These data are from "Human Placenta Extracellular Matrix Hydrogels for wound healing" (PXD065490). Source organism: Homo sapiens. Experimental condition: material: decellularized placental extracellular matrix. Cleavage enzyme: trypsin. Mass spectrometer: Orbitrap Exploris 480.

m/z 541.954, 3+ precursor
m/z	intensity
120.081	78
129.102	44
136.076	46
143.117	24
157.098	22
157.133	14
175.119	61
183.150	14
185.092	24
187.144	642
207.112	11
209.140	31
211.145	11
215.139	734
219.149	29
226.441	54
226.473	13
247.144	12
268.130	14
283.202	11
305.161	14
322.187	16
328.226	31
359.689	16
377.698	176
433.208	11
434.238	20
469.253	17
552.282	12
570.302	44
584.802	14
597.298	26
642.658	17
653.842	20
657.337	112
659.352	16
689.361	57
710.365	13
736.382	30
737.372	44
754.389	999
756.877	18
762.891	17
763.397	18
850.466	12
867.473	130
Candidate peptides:
1. VFALYNDEERVLR (0.90)
Modified residues: none
Formula: C73H114N20O22
Theoretical neutral mass: 1622.8417 Da
Explained intensity: 10%
Source protein: Nidogen-2 (NID2, Q14112)
Location: 729-741
Order not shown by the fragments: Y5-L12
Peak identities:
120.081	78	immonium F
129.102	44	?
136.076	46	immonium Y
143.117	24	?
157.098	22	?
157.133	14	?
175.119	61	y1
183.150	14	?
185.092	24	?
187.144	642	?
207.112	11	?
209.140	31	?
211.145	11	?
215.139	734	?
219.149	29	a2
226.441	54	?
226.473	13	?
247.144	12	b2
268.130	14	?
283.202	11	?
305.161	14	?
322.187	16	?
328.226	31	?
359.689	16	?
377.698	176	?
433.208	11	?
434.238	20	?
469.253	17	?
552.282	12	?
570.302	44	?
584.802	14	?
597.298	26	y9^2+
642.658	17	?
653.842	20	y10^2+
657.337	112	?
659.352	16	?
689.361	57	y11^2+
710.365	13	?
736.382	30	?
737.372	44	?
754.389	999	?
756.877	18	?
762.891	17	y12^2+
763.397	18	y12^2+ iso1
850.466	12	?
867.473	130	?
Likely interfering peptide: TLIPSTFFR [z=2] - b2 215.139, y2 322.187, b3 328.226, y3 469.253, y4 570.302, y5 657.337, y6 754.389, y7 867.473